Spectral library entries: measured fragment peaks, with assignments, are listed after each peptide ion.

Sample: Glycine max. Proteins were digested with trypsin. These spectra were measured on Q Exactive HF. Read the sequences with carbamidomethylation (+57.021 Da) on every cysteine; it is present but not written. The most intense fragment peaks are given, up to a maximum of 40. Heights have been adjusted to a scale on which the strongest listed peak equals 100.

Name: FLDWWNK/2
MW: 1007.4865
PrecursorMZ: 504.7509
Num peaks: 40
70.07 11
72.08 14
74.06 2
84.05 4
84.08 9 imm(K-NH3)
86.10 73 imm(L/I)
87.06 2 imm(N)
88.04 1 imm(D)
102.06 2
103.05 1
110.07 8
120.08 100 imm(F)
129.10 15 y1-H2O
130.06 8
130.09 3 y1-NH3
136.08 10
143.12 1
147.11 6 y1
158.09 1
159.09 19 imm(W)
159.11 1
170.06 2
173.13 6
175.12 8
201.12 3
202.08 2
226.12 2
233.16 23 a2
244.13 4 y2-NH3
249.16 1
261.16 15 b2
274.12 4 int DW-CO
302.11 8 int DW
376.19 2 b3
416.26 1
444.14 1
447.23 6 y3
516.29 1
633.31 3 y4
748.33 7 b5
Probability: 99%

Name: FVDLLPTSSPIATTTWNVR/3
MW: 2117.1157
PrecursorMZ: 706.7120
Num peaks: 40
147.11 12
159.09 17 imm(W)
171.11 21 int PT-CO
175.12 33 y1
181.10 12 int PT-H2O
183.15 38 int LP-CO
199.11 20 int PT
201.12 22 int DL-CO
211.14 22 int LP
219.15 59 a2
229.12 17 int DL
233.16 31
247.14 33 b2
250.12 13
261.16 14
268.13 12 int PTS-H2O
282.18 14 int PIA
286.14 12 int PTS
328.19 13 int VDL
337.15 15
342.20 25 int DLL
355.16 20
362.17 100 b3
373.17 15 int PTSS
388.23 14 y3
447.26 20 a4
475.25 35 b4
489.27 13
560.34 13 a5
574.31 33 y4
588.34 16 b5
675.36 43 y5
776.40 44 y6
877.45 52 y7
948.48 71 y8
1061.57 17 y9
1141.59 12 y10-NH3
1158.62 40 y10
1246.65 13
1332.69 13 y12
Probability: 99%

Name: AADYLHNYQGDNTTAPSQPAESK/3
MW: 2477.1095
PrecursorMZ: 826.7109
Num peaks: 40
185.09 9 int PS
216.10 6 int NT
234.14 15 y2
258.11 14 b3
281.13 4
295.14 11 int PSQ-H2O
298.14 11 int PAE
313.15 11 int PSQ
345.18 6 y3-H2O
363.19 6 y3
370.14 4
385.17 5 int PAES
393.18 7 b7²⁺
421.17 5 b4
422.21 16 y8²⁺
513.27 7
531.28 86 y5
534.26 4 b5
543.23 5 int HNYQ
610.28 9 int PSQPAE
641.32 5 y6-H2O
642.31 9 y6-NH3
659.34 5 y6
671.31 12 b6
715.30 4
732.31 5 b13²⁺
746.37 16 y7
747.38 7
756.33 4
765.33 4
785.36 14 b7
843.42 100 y8
914.46 26 y9
948.42 16 b8
1015.50 16 y10
1076.48 20 b9
1133.50 6 b10
1248.53 14 b11
1362.57 7 b12
1363.60 5
Probability: 99%

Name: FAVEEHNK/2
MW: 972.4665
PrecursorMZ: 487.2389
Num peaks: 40
70.07 10
72.08 26 imm(V)
84.04 4 imm(E-H2O)
84.08 11 imm(K-NH3)
86.10 20
101.07 5
102.06 3 imm(E)
110.07 25 imm(H)
112.09 2
120.08 100 imm(F)
129.07 2
129.10 14 y1-H2O
130.09 4 y1-NH3
136.08 6
143.12 8 int AV-CO
147.11 8 y1
157.13 2
171.11 3 int AV
173.13 7
175.12 7
191.12 36 a2
201.12 6 int VE-CO
219.11 22 b2
229.12 5 int VE
252.11 5 int HN
260.20 5
261.16 9 y2
267.11 4 int EH
396.15 3 int EEH
398.21 8 y3
495.22 2 int VEEH
527.26 6 y4
566.26 2
638.29 3 y5-H2O
639.28 2 y5-NH3
643.31 2
650.21 3
656.30 8 y5
755.37 11 y6
826.40 5 y7
Probability: 99%

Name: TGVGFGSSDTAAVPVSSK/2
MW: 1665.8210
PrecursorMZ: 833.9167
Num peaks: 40
120.08 9 imm(F)
129.10 4 y1-H2O
147.11 4 y1
159.08 3 b2
159.09 3
169.13 2
177.10 3
201.12 4
204.13 3
242.15 3 int AAV
245.13 3
258.15 7 b3
261.12 3
274.12 3
284.20 3
300.17 3
314.21 9
315.17 4 b4
321.18 23 y3
335.17 7
345.16 9
360.19 4
394.70 3
417.21 3
434.24 4
490.30 14
499.29 7 y5-H2O
517.30 100 y5
521.26 9
561.34 3
616.37 8 y6
634.34 3
687.40 4 y7
689.31 2
755.32 6
758.44 7 y8
859.49 3 y9
972.47 3
1061.55 7 y11
1205.60 9 y13
Probability: 99%